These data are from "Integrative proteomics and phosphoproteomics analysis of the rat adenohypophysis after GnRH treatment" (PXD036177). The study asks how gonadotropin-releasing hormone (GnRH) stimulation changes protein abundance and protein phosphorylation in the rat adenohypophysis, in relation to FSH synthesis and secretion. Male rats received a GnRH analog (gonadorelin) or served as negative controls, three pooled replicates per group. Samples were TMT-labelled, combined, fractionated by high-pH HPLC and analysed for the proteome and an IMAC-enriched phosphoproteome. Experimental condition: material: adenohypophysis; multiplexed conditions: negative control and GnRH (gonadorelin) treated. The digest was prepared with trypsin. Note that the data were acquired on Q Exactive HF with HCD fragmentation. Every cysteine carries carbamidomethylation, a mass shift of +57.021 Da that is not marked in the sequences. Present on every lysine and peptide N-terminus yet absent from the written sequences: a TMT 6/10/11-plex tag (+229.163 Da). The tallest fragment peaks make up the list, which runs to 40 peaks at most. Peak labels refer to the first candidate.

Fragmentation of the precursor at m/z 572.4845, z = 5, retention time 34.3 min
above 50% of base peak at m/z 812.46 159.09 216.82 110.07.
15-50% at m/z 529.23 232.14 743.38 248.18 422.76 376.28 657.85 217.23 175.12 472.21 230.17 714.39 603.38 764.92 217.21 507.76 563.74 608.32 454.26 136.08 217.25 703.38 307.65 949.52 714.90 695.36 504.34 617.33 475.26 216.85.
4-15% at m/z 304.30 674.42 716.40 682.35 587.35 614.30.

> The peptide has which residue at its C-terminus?
Arginine, symbol R.

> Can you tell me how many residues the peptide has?
22 residues in total.

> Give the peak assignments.
y1 = 175.12, y5 = 587.35, y7 = 812.46, y8 = 949.52, y8^2 = 475.26, y10^2 = 608.32, y11^2 = 657.85, y12^2 = 714.39, y13^2 = 764.92, b2 = 454.26, b3 = 614.30, b3^2 = 307.65, b6^2 = 472.21, b7^2 = 529.23, b4-18 = 695.36, b8-18^2 = 563.74, H immonium = 110.07, W immonium = 159.09, cleaved tag = 230.17

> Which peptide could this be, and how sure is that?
{"SHCVDDNSWTLVEHHPQLGLER": 0.99}

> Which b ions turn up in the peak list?
b2, b3, b6 and b7.

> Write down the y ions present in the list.
y1, y5, y7, y8, y10, y11, y12 and y13.

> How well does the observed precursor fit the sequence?
The mass error is +3.2 ppm, as the calculated m/z is 572.4826.